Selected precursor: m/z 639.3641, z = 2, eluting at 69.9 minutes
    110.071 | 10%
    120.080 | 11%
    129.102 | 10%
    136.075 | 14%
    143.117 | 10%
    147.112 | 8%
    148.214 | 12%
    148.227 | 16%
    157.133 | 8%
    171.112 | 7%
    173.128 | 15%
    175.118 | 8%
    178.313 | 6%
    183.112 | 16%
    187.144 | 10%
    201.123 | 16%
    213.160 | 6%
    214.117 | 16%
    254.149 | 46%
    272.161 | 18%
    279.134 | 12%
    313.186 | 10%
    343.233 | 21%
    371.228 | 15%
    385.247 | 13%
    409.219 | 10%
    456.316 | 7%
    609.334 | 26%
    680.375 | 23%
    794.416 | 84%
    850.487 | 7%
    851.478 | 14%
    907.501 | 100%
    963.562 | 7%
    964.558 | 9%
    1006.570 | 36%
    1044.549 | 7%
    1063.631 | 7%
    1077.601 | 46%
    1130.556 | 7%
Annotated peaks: y8 907.50 | y7 794.42 | y10 1077.60 | b3-18 254.15 | y9 1006.57 | y5 609.33 | y6 680.38 | a4 343.23 | b3 272.16 | b2 201.12 | b2-18 183.11 | a2 173.13 | b4 371.23 | internal TAVL 385.25 | Imm-F 120.08 | internal AV-28 143.12 | y3 409.22 | y1 175.12 | internal AV 171.11 | internal VL 213.16
Peptide matches:
1) VTAVLNASLFSR 50%
2) ISAVLNASLFSR 45%
Different peptides fit this precursor.
Precursor neutral mass: 1276.714 Da

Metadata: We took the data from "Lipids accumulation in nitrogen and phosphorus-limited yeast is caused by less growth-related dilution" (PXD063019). Species listed for the study: Yarrowia lipolytica and Rhodotorula toruloides. Sample conditions: strain: IFO0880; material: cells; method: label-free data-dependent acquisition, Orbitrap Fusion Lumos. The proteins had been digested by trypsin. Ions fragmented via HCD.